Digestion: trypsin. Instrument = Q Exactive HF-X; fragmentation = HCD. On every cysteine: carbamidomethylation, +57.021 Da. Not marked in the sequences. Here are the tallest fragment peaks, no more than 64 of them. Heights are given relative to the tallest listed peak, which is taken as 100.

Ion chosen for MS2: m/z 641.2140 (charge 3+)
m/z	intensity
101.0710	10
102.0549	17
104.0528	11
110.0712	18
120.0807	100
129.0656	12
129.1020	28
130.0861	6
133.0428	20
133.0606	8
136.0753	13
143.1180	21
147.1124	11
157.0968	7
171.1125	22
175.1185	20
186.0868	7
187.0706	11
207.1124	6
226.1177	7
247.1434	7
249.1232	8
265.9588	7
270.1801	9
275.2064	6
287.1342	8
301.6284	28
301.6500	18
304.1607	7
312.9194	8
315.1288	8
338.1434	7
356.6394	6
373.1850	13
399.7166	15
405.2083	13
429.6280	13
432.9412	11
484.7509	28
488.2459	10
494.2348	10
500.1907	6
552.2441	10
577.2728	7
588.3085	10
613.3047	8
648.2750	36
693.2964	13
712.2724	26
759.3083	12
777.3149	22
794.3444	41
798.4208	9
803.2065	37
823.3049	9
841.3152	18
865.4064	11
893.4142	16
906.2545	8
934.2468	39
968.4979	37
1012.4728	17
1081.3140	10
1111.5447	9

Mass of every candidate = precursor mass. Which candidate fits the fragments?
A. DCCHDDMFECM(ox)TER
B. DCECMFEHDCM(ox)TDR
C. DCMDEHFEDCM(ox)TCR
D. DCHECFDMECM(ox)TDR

Candidate A, DCCHDDMFECM(ox)TER. Matched b and y fragment ions: 10 for A, 1 for B, 1 for C and 1 for D.

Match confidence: 99%
Peak annotations: 120.08: immonium F, 934.25: b7, 803.21: b6, 648.28: y5-CH4SO, 712.27: y5, 777.31: y6-CH4SO, 133.04: immonium C(cam), 175.12: y1, 841.32: y6, 110.07: immonium H, 102.05: immonium E, 405.21: y3, 104.05: immonium M, 1081.31: b8, 488.25: y4-CH4SO, 552.24: y4, 823.30: y6-H2O, 906.25: a7, 287.13: y2-NH3, 304.16: y2, 356.64: y5 2+